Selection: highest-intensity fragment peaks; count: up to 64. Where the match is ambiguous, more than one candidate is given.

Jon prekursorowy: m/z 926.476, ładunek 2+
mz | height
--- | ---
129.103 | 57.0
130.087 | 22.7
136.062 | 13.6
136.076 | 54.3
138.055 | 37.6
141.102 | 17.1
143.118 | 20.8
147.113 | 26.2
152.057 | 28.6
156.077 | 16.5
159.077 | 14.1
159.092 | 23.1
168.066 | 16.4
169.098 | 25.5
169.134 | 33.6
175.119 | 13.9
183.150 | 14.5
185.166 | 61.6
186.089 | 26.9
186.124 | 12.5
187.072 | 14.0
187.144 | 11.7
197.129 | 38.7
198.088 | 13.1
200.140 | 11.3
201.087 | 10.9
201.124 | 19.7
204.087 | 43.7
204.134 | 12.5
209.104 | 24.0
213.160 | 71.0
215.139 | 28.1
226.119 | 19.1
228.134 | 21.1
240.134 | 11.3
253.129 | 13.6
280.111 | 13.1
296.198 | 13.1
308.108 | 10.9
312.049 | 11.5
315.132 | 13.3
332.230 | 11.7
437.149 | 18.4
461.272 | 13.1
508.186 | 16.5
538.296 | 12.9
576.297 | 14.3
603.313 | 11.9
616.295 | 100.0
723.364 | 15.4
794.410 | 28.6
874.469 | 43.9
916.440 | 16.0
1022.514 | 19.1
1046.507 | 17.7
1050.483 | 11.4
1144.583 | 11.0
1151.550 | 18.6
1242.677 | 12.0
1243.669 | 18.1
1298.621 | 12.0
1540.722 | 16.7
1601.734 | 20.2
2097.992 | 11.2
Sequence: VLVGANFEEVAFDEK[+57.0215]K (70%); alternatively something else (30%)
Neutral mass: 1850.937 Da
Peak assignments: 129.10 [y1-H2O] | 130.09 [y1-NH3] | 147.11 [y1] | 185.17 [a2] | 213.16 [b2] | 228.13 [internal VGA] | 332.23 [y2] | 461.27 [y3] | 576.30 [y4] | 723.36 [y5] | 794.41 [y6] | 1022.51 [y8] | 1151.55 [y9] | 1298.62 [y10] | 1540.72 [y13]

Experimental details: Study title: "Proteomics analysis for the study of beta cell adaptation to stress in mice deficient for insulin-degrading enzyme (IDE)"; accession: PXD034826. The sample was sourced from Mus musculus. Islets (~100 per mouse) lysed in RIPA, ethanol-precipitated, reduced/alkylated (TCEP/CAA), trypsin digested; nanoLC on 50 cm C18 column, 180 min gradient, Q Exactive Plus, top-10 data-dependent HCD, triplicate injections. The protease used was trypsin. Fragment peaks have been charge-reduced to 1+ wherever their charge could be determined.